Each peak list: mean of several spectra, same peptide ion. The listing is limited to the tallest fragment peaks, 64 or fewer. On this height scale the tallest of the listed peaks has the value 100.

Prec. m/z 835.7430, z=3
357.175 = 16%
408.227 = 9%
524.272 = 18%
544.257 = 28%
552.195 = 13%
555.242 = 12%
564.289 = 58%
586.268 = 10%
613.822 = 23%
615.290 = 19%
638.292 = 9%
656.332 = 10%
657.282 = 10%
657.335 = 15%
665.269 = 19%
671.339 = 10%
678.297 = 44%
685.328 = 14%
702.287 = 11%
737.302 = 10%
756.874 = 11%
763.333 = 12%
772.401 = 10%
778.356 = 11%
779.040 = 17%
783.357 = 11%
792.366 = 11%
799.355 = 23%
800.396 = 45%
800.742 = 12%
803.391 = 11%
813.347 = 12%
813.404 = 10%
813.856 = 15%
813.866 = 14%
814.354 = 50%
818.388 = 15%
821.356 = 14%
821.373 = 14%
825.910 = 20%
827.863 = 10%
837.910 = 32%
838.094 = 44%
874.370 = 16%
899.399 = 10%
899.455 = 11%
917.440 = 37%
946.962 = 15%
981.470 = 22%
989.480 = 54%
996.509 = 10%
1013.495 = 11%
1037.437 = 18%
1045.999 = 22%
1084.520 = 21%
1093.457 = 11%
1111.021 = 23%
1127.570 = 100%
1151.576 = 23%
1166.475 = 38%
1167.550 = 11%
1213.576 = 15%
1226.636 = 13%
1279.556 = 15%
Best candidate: TALEEAGSDYEIVPINFATAEHK, secure
Mods: none
Chemical formula: C111H169N27O39
Theoretical neutral mass: 2504.2071 Da
Explained intensity: 34%
Cleavages seen: 11 of 22
Source protein: Glutathione S-transferase 1 (GST1, P12653)
Position in protein: 20-42
Protein's organism: Zea mays
Order not shown by the fragments: T1-E4, G7-D9, P14-I15, A18-K23
Matched peaks:
* 656.332 = y6
* 803.391 = y7
* 917.440 = y8
* 1127.570 = y10
* 564.289 = y10++
* 1226.636 = y11
* 613.822 = y11++
* 981.470 = y18++
* 1045.999 = y19++
* 544.257 = b5
* 615.290 = b6
* 874.370 = b9
* 1037.437 = b10
* 1166.475 = b11
* 1279.556 = b12
* 1013.495 = y9-NH3

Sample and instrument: This one is from Zea mays. Precursor fragmentation: CID.